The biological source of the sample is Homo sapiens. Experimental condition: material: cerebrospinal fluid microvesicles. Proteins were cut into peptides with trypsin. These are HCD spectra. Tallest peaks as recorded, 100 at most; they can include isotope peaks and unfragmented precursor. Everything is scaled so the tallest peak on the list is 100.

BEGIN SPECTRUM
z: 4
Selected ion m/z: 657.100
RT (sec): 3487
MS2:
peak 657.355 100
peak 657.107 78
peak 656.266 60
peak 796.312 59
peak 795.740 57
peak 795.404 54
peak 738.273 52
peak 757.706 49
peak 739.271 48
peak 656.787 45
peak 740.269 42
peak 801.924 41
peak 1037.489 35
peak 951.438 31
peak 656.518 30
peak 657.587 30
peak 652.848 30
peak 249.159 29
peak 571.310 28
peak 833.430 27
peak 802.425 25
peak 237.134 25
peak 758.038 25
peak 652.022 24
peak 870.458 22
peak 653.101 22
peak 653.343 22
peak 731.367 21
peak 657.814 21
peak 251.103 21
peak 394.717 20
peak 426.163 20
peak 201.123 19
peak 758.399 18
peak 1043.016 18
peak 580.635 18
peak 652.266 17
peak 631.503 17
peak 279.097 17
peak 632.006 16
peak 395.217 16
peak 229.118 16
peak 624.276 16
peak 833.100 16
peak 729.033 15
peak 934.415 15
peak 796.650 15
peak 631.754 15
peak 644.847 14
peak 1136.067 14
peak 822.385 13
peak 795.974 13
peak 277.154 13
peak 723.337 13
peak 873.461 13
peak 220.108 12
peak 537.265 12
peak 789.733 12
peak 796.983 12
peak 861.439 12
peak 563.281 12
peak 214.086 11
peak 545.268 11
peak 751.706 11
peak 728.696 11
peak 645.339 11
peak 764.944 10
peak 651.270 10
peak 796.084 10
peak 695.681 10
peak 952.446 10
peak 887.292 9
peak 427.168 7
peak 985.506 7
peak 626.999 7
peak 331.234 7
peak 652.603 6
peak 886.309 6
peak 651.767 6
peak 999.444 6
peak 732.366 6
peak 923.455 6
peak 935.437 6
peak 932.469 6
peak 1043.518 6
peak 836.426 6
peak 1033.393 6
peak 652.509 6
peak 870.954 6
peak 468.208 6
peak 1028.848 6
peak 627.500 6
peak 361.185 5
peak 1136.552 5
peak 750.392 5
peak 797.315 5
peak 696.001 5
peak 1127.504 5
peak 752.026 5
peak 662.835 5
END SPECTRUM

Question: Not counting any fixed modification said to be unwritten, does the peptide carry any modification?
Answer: No reportable modification.

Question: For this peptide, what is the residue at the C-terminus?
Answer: Arginine [R].

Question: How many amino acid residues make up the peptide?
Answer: 23 amino acid residues.

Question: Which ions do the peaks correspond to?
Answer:
  644.847 y11(2+)
  758.399 y13(2+)
  801.924 y14(2+)
  870.458 y15(2+)
  580.635 y15(3+)
  985.506 y17(2+)
  1043.016 y18(2+)
  695.681 y18(3+)
  728.696 y19(3+)
  1136.067 y20(2+)
  757.706 y20(3+)
  795.404 y21(3+)
  833.100 y22(3+)
  861.439 y15-H2O(2+)
  652.848 parent-NH3(4+)
  653.101 parent-NH3(4+) isotope
  729.033 y19(3+) isotope
  758.038 y20(3+) isotope
  795.740 y21(3+) isotope
  802.425 y14(2+) isotope
  833.430 y22(3+) isotope
  870.954 y15(2+) isotope
  1043.518 y18(2+) isotope

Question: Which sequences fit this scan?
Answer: KLISVDTEHSNIYLQNGPDRIGR [99%]

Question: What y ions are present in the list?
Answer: y11, y13, y14, y15, y17, y18, y19, y20, y21 and y22.